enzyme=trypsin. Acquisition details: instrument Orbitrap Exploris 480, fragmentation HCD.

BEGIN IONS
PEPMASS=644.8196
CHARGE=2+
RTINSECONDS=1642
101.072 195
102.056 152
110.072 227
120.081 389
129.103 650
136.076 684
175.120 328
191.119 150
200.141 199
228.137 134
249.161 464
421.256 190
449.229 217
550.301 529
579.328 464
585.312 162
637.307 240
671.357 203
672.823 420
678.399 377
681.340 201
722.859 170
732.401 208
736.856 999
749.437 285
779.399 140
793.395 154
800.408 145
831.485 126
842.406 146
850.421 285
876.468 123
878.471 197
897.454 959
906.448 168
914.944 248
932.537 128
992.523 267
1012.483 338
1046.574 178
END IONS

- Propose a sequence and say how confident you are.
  {"LYDPEYFSVR": "confident"}

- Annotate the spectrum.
  y1 175.120
y5 671.357
y6 800.408
y7 897.454
y7++ 449.229
y8 1012.483
a2 249.161
imm(E) 102.056
imm(F) 120.081
imm(Y) 136.076
Apparently also in the isolation window: PIRPDERDYMAQINEAKEFVR (4+, m/z 645.08): y3 421.256, y4 550.301, b5 579.328, y5 678.399, y6 749.437, y8 992.523